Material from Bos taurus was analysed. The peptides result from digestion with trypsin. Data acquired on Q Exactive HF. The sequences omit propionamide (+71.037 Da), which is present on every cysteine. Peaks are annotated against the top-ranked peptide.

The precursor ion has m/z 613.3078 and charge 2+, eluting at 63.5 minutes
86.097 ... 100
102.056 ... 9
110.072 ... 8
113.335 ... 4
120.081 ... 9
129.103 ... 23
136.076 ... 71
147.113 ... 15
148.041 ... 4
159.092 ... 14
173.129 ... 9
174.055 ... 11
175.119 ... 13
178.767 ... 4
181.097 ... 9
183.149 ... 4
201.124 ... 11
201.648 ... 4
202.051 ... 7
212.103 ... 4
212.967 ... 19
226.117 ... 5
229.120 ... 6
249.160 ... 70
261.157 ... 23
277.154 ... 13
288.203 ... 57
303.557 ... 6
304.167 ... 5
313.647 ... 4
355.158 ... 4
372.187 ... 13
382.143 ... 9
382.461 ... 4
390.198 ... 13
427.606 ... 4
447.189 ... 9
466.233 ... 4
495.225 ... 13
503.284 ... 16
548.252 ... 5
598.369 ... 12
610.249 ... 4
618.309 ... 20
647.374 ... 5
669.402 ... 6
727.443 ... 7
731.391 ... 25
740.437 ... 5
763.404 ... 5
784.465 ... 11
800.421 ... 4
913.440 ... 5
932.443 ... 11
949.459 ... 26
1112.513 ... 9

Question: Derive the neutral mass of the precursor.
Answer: The m/z less the proton mass (1.00728), all multiplied by 2, is 1224.601 Da.

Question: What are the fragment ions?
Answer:
* 147.113 = y1 +K
* 261.157 = y2 +N
* 390.198 = y3 +E
* 503.284 = y4 +I
* 618.309 = y5 +D
* 731.391 = y6 +L
* 949.459 = y7 +W(diox)
* 1112.513 = y8 +Y
* 277.154 = b2 +LY
* 495.225 = b3 +W(diox)
* 129.103 = y1-H2O
* 372.187 = y3-H2O
* 932.443 = y7-NH3
* 466.233 = y7-H2O²⁺
* 548.252 = y8-NH3²⁺
* 249.160 = a2
* 201.124 = LD-CO internal
* 229.120 = LD internal
* 382.143 = YW(diox) internal
* 447.189 = W(diox)LD internal
* 610.249 = YW(diox)LD internal
* 86.097 = immonium L/I
* 102.056 = immonium E
* 136.076 = immonium Y
* 159.092 = immonium W

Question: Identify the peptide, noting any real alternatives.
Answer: LYW(diox)LDIENK
Confidence: 90%